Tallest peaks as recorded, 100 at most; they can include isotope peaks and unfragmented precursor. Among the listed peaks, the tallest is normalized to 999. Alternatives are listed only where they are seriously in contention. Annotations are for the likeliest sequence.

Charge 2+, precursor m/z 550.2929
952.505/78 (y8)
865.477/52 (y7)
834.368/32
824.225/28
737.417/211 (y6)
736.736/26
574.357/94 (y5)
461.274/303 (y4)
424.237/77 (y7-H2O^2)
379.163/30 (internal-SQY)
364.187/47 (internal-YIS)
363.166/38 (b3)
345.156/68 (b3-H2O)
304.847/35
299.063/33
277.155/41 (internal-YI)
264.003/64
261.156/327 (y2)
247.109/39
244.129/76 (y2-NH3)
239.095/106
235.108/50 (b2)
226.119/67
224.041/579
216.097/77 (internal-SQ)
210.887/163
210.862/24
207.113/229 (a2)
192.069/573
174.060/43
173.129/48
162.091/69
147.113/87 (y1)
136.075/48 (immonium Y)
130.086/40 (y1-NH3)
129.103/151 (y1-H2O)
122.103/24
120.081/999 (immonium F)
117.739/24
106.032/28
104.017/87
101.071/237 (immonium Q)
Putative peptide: FSQYISINK [secure, 99%]
Modifications: none
Calculated mass: 1098.5710 Da
Error: +0.3 ppm
Matched intensity: 62%
Cleavages seen: 7 of 8
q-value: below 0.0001
Protein match: Methyl-accepting chemotaxis protein McpA (mcpA, P39214)
Protein's organism: Bacillus subtilis
Observed mass: 1098.571 Da
Order not shown by the fragments: S6-I7

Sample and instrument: The material is from Bacillus subtilis subsp. subtilis str. 168. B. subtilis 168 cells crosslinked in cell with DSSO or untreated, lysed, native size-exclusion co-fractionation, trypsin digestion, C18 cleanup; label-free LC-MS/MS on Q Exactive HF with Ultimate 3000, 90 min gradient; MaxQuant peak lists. Experimental condition: strain: 168. Protein digestion was performed with trypsin.